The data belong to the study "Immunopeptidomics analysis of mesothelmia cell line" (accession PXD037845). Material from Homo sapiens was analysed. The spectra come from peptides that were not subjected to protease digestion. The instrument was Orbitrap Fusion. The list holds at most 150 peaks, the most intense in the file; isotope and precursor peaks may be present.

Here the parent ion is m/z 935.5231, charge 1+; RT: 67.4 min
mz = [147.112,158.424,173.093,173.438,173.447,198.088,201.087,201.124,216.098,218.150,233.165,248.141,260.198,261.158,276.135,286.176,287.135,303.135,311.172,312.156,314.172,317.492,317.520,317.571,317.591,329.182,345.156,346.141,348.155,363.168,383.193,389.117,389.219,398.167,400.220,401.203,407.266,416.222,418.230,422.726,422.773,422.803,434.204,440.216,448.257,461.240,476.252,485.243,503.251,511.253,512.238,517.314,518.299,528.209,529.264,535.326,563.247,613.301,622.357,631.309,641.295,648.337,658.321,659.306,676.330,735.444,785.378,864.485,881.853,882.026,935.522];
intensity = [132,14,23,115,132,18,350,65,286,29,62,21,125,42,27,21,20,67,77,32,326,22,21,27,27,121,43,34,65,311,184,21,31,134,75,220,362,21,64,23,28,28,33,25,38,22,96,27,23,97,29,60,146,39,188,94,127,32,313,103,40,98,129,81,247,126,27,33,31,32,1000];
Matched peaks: y1 at 147.11, y2 at 260.20, y3 at 407.27, y4 at 535.33, y5 at 622.36, y6 at 735.44, y7 at 864.49, b2 at 201.09, b3 at 314.17, b4 at 401.20, b5 at 529.26, b6 at 676.33, y4-H2O at 517.31, y4-NH3 at 518.30, b4-H2O at 383.19, b5-H2O at 511.25, b5-NH3 at 512.24, b6-H2O at 658.32, b6-NH3 at 659.31, a2 at 173.09, a3 at 286.18, a6 at 648.34, parent at 935.52, int. SQ-H2O at 198.09, int. IS at 201.12, int. SQ at 216.10, int. FL-CO at 233.17, int. QF-CO at 248.14, int. FL at 261.16, int. QF at 276.14, int. ISQ-H2O at 311.17, int. ISQ at 329.18, int. SQF-H2O at 345.16, int. SQF at 363.17, int. QFL at 389.22, int. ISQF at 476.25
Sequences that fit:
1) AEISQFLK - near certain, 99%
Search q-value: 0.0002; Protein's organism: Homo sapiens; Neutral mass: 934.516 Da